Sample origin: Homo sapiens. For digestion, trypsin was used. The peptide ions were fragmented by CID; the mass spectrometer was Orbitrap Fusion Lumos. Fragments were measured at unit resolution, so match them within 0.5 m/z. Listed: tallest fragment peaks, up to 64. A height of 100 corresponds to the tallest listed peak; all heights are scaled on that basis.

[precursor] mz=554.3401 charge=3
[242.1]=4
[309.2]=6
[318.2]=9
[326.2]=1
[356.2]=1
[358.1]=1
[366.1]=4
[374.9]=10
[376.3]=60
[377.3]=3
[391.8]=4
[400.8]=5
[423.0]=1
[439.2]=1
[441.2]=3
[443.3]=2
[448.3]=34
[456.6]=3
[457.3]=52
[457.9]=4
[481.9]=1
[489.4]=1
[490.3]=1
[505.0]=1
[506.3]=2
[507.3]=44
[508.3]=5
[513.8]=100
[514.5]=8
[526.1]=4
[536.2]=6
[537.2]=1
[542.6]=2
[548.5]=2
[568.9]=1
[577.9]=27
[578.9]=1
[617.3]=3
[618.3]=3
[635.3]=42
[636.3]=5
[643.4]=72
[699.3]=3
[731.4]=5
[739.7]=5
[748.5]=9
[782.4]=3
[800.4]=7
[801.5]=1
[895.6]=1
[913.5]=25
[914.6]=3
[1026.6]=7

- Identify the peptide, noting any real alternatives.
  (tmt)-NILETLLQMK(tmt) [99%]

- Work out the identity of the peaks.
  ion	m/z
y1	376.3
y2	507.3
y3	635.3
y3++	318.2
y4	748.5
y4++	374.9
b4	699.3
b5	800.4
b5++	400.8
b6	913.5
b7	1026.6
b7++	513.8
b8++	577.9
b9++	643.4
y3-H2O	617.3
y3-NH3	618.3
y4-NH3	731.4
b5-H2O	782.4
b5-H2O++	391.8
b6-H2O++	448.3
b2 or b6++	457.3
y1 M+1	377.3
y2 M+1	508.3
y3 M+1	636.3
b5 M+1	801.5
b6 M+1	914.6

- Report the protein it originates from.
  Small ribosomal subunit protein mS35 (MRPS35, P82673), residues 261 to 270.

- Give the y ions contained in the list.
  y1, y2, y3 and y4.

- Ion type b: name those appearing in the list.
  b4, b5, b6, b7, b8 and b9.

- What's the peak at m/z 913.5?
  The peak at m/z 913.5 is b6: the first 6 residues (NILETL), charge 1+.